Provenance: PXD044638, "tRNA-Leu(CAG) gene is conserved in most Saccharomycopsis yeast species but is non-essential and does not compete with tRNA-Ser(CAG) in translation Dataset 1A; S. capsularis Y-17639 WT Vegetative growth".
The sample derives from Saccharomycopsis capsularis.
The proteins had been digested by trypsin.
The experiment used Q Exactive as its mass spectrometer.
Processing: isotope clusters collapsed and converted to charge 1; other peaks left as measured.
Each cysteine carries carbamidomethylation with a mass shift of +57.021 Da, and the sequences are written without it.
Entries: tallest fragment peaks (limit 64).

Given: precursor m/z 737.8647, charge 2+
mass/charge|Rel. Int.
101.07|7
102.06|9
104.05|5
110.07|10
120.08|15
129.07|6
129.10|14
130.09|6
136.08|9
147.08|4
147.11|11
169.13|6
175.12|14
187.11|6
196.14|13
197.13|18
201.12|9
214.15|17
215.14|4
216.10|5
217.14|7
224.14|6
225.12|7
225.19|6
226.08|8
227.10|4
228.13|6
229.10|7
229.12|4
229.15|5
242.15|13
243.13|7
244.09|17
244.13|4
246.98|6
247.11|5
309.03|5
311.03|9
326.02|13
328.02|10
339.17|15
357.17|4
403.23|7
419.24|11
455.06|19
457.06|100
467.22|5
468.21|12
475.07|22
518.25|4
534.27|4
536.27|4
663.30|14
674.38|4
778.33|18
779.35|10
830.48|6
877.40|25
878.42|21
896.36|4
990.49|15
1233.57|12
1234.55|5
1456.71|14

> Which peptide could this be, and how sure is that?
QLNEIVDEDMIR, probability 0.99

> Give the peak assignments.
877.40	y7+
778.33	y6+
214.15	a2+
990.49	y8+
339.17	b3-NH3+
663.30	y5+
175.12	y1+
242.15	b2+
1233.57	y10+
468.21	b4-NH3+
419.24	y3+
102.06	immonium E
101.07	a1+
225.12	b2-NH3+
224.14	b2-H2O+
467.22	b4-H2O+
104.05	immonium M
534.27	y4+
357.17	int(LNE)

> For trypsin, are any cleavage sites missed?
Zero missed sites.

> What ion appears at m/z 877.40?
Assignment for m/z 877.40: y7+, i.e. the last 7 residues (VDEDMIR), charge 1+.

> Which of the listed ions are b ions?
b2.